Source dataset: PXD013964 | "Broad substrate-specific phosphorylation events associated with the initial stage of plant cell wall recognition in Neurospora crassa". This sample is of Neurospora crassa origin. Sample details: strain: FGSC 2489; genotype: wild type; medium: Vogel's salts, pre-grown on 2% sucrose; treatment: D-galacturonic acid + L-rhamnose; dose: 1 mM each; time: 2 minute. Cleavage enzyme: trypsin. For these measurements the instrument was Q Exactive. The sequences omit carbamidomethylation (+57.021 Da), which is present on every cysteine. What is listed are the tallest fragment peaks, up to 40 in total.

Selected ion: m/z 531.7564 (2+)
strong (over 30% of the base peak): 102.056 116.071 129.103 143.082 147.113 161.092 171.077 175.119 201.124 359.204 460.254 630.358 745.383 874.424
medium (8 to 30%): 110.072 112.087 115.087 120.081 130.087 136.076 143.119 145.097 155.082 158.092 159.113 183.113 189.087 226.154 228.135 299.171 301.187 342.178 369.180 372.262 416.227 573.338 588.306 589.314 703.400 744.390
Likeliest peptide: STEDGITPSR, 99%
Molecular formula: C42H71N13O19; Share of listed intensity explained: 44%; Source protein: Methyltransferase (NCU05301, Q7S8Z9); Protein positions: 457-466; Organism: Neurospora crassa; Precursor neutral mass: 1061.498 Da
Marked peaks:
y6: 630.358
y1: 175.119
y7: 745.383
y3: 359.204
y4: 460.254
a2: 161.092
b2-H2O: 171.077
y8: 874.424
immonium E: 102.056
b2: 189.087
y3-NH3: 342.178
immonium R-NH3: 112.087
y5: 573.338
y1-NH3: 158.092